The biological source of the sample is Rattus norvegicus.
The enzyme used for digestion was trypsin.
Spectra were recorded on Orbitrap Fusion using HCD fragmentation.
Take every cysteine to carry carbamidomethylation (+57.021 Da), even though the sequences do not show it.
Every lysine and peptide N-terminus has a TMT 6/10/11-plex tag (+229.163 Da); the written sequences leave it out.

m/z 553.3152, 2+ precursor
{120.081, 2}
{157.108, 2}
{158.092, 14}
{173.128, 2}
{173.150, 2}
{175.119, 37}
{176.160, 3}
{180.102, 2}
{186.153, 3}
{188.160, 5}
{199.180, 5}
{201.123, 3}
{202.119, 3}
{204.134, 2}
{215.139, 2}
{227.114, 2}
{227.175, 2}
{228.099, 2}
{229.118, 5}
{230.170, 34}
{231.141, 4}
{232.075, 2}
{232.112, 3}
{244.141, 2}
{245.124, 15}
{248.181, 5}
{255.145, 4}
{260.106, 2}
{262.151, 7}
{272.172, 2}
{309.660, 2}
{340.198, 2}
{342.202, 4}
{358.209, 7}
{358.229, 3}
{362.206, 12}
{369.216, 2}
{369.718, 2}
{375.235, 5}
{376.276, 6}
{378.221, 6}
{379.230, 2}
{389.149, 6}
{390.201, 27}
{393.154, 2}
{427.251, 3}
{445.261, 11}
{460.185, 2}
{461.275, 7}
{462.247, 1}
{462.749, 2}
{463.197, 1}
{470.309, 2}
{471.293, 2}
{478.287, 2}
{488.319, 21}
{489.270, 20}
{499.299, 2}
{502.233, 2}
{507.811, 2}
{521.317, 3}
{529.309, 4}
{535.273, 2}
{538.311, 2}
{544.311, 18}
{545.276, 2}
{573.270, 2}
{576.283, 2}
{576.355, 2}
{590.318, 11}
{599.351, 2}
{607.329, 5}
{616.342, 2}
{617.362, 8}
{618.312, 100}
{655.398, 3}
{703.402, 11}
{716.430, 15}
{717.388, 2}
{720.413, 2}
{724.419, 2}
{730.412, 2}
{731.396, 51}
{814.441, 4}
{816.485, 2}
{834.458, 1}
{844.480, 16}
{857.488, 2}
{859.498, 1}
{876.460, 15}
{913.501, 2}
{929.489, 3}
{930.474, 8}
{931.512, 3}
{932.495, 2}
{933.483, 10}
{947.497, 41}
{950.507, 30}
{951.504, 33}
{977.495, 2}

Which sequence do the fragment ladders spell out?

The 2+ precursor at m/z 553.3152 corresponds to a neutral mass of 1104.616 Da.

In the y series, reading runs from the C-terminus and begins at water plus a proton (19.018):
y1 175.119: +156.101 = R
y2 262.151: +87.032 = S
y3 375.235: +113.084 = L/I
y4 488.319: +113.084 = L/I
y5 617.362: +129.043 = E
y6 716.430: +99.068 = V
Subtracting the last y ion from MH+: 389.19 = C(+57.02) with the terminal +229.16

The b-ion series, read from the N-terminus, with a start of 1.007 (one proton):
b1 390.201: +389.194 = C(+57.02) with the terminal +229.16
b2 489.270: +99.069 = V
b3 618.312: +129.042 = E
b4 731.396: +113.084 = L/I
b5 844.480: +113.084 = L/I
b6 931.512: +87.032 = S
Remaining mass between the last b ion and MH+ - H2O: 156.10 = R

We match the spectrum to CVEILSR, calculated mass 1104.616 Da. Note that the steps do not separate L from I.

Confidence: probable, 85%
Runners-up: CVELLSR	unlikely, 10%
Marked peaks for the leading candidate:
157.108 y1-H2O
158.092 y1-NH3
173.128 LS-CO internal
175.119 y1
199.180 IL-CO internal
201.123 LS internal
227.175 IL internal
229.118 VE internal
230.170 tag ion
244.141 y2-H2O
245.124 y2-NH3
262.151 y2
342.202 VEI internal
358.209 y3-NH3
362.206 a1
375.235 y3
390.201 b1
461.275 a2
470.309 y4-H2O
471.293 y4-NH3
488.319 y4
489.270 b2
544.311 parent-H2O++
590.318 a3
599.351 y5-H2O
617.362 y5
618.312 b3
703.402 a4
716.430 y6
731.396 b4
816.485 a5
844.480 b5
913.501 b6-H2O
931.512 b6
Likely co-fragmented peptide: TFEINPR (2+, m/z 553.31): y2 272.172, b2 478.287, y4 499.299, b3 607.329, b4 720.413, b5 834.458